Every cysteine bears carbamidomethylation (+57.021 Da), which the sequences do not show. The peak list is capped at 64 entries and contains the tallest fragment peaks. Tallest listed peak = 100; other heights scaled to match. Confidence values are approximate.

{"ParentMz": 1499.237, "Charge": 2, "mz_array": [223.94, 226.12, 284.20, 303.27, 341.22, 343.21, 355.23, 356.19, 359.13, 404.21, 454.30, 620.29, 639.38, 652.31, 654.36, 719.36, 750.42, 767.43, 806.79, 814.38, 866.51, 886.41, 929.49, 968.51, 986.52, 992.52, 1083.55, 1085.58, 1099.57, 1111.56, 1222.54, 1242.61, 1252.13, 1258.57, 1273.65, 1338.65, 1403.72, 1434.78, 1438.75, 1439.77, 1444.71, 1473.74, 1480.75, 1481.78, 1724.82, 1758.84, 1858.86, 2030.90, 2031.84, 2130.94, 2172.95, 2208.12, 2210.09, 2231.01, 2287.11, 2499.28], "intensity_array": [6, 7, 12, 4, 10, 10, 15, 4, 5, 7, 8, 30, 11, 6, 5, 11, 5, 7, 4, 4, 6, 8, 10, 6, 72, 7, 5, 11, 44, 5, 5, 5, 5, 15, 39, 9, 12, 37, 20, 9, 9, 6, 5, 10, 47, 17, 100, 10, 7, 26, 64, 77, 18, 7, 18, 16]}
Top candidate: IVAAVNAQVTGDPSDDETEVGPLVSEDAAK
Confidence in the match: firm, 99%
Mods: none | Chemical formula: C126H205N33O51 | Theoretical neutral mass: 2996.4462 Da | Intensity explained: 37% | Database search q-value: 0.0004 | Protein match: NADP-dependent glyceraldehyde-3-phosphate dehydrogenase (gapN, A0ABY3YYS0) | Taxon: Streptomyces rimosus | Order not shown by the fragments: I1-A3, N6-A7, G11-D12, P13-D16, E17-E19, P22-L23, S25-E26, D27-K30
Interpreted peaks: 1858.86: y18; 986.52: y10; 620.29: y6; 355.23: b4; 284.20: b3; 719.36: y7; 639.38: b7; 1085.58: y11; 929.49: y9; 341.22: int(VAAV); 2030.90: y20; 1444.71: y14; 454.30: b5; 2231.01: y22; 404.21: y4; 767.43: b8; 866.51: b9; 968.51: y10-H2O; 750.42: b8-NH3; 356.19: int(AAVN)

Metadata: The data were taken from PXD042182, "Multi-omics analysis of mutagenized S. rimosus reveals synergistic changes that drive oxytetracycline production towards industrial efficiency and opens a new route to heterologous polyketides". The biological material was derived from Streptomyces rimosus subsp. rimosus. The sample: material: cells. For digestion, trypsin was used. Acquisition was done on Q Exactive HF. Charge deconvolution was applied to those fragments whose charge was readable.